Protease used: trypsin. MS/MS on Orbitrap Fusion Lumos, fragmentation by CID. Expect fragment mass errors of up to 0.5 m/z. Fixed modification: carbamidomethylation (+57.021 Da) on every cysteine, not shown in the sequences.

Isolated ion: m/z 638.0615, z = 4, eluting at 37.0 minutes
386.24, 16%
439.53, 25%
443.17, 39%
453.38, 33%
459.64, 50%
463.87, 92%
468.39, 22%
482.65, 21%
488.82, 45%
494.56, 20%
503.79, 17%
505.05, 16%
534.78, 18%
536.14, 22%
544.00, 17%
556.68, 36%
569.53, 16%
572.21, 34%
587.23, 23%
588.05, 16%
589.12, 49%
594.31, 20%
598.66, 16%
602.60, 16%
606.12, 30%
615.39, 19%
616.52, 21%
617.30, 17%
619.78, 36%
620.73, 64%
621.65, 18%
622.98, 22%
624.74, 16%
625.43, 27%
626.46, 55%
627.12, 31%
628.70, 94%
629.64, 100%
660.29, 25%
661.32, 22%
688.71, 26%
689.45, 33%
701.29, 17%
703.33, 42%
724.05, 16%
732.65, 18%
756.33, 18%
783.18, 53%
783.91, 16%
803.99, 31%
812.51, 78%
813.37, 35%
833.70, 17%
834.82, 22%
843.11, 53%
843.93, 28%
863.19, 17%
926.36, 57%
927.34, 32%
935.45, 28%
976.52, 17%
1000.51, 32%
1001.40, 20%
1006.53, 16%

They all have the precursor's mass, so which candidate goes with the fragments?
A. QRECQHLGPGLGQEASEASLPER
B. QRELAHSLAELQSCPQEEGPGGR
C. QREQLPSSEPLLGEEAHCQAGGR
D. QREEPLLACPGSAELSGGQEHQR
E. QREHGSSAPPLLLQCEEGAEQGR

QRELAHSLAELQSCPQEEGPGGR, candidate B.

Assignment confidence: confident, 99%
Interpreted peaks: 386.24 (y4), 443.17 (y5), 572.21 (y6), 701.29 (y7), 926.36 (y9), 587.23 (y11++), 976.52 (y18++), 935.45 (b8), 468.39 (b8++), 1006.53 (b9), 503.79 (b9++), 624.74 (b11++), 732.65 (b13++), 488.82 (b13+++), 812.51 (b14++), 927.34 (y9 isotope)